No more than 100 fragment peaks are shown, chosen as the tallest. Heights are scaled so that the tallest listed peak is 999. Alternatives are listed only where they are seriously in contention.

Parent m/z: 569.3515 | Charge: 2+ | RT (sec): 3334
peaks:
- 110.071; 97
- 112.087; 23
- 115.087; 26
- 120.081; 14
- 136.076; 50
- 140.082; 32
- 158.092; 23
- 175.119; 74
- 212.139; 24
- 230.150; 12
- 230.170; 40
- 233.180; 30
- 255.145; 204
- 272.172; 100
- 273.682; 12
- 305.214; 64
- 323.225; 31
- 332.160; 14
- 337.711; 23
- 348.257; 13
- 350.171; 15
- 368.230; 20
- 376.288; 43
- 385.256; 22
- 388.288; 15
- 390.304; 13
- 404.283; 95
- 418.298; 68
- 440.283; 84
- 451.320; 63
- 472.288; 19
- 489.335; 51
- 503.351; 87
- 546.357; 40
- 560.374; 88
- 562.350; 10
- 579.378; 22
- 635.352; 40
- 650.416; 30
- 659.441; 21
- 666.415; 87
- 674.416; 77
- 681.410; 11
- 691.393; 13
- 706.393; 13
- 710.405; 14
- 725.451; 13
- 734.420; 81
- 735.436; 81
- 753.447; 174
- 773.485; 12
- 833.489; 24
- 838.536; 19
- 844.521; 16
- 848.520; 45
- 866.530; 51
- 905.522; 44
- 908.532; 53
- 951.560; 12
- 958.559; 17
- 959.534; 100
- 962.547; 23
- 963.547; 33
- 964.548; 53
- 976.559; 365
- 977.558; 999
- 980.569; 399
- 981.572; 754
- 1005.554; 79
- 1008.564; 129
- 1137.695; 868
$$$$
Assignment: [TMTpro]-VVYSLPR
Certainty: 99%
Chemical formula: C47[13C]7H89N11[15N]2O13; Calculated monoisotopic mass: 1136.6878 Da; Precursor mass error: +0.5 ppm; Intensity explained: 36%; Source protein: Neurobeachin (Nbea, A0A8I6AP41); Residues: 2239-2245; Precursor neutral mass: 1136.688 Da
Assignments: {"175.119": "y1", "272.172": "y2", "385.256": "y3", "472.288": "y4", "635.352": "y5", "734.420": "y6", "404.283": "b1", "503.351": "b2", "666.415": "b3", "753.447": "b4", "866.530": "b5", "158.092": "y1-NH3", "255.145": "y2-NH3", "368.230": "y3-NH3", "735.436": "b4-H2O", "848.520": "b5-H2O", "376.288": "a1", "725.451": "a4", "838.536": "a5", "1137.695": "parent", "332.160": "int VYS-H2O", "350.171": "int VYS", "112.087": "immonium R-NH3", "136.076": "immonium Y", "305.214": "intact tag"}

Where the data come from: organism=Rattus norvegicus. Conditions of this sample: material: hippocampus; time: aged (70 weeks old at start); tmt mix: ethanol gavage and water gavage rats; fraction: 12. Proteins were proteolysed with trypsin. MS/MS acquired on Q Exactive HF.